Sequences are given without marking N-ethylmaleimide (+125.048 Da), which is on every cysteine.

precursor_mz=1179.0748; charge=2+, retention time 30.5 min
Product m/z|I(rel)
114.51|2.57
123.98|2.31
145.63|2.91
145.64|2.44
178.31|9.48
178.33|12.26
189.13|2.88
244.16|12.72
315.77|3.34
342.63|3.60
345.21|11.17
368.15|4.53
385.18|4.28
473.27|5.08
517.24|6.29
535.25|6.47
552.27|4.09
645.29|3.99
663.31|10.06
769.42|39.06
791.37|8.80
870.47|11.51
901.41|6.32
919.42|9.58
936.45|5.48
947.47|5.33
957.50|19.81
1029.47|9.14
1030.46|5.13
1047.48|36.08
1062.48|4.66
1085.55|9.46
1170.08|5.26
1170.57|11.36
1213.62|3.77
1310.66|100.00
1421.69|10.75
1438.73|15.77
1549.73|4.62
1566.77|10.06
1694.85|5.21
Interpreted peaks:
| m/z | ion |
|---|---|
| 244.16 | y2 |
| 345.21 | y3 |
| 385.18 | int(QQQ) |
| 473.27 | y4 |
| 517.24 | b6-H2O |
| 535.25 | b6 |
| 645.29 | b7-H2O |
| 663.31 | b7 |
| 769.42 | y7 |
| 791.37 | b8 |
| 870.47 | y8 |
| 901.41 | b9-H2O |
| 919.42 | b9 |
| 947.47 | y17²⁺ |
| 957.50 | y9 |
| 1029.47 | b10-H2O |
| 1030.46 | b10-NH3 |
| 1047.48 | b10 |
| 1085.55 | y10 |
| 1170.08 | parent-H2O²⁺ |
| 1170.57 | parent-NH3²⁺ |
| 1213.62 | y11 |
| 1310.66 | y12 |
| 1421.69 | y13-NH3 |
| 1438.73 | y13 |
| 1566.77 | y14 |
| 1694.85 | y15 |
Peptide: TGFSAAQQQQPQQSTPAQQTPK (high)
Modified residues: none; Elemental formula: C99H157N31O36; Matched intensity: 85%; Backbone bonds with an ion: 14 of 21; Source protein: Proteophosphoglycan ppg4 (FGENESH: predicted gene_3.564, A0A0K3CCA3); Residues: 635-656; Protein's organism: Rhodotorula toruloides; Neutral mass: 2356.135 Da; Order not shown by the fragments: T1-A5, P16-Q18, P21-K22

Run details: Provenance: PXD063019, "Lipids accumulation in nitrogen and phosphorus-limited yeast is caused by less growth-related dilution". Species listed for the study: Yarrowia lipolytica and Rhodotorula toruloides. Proteolysis was carried out with trypsin. Ions fragmented via HCD.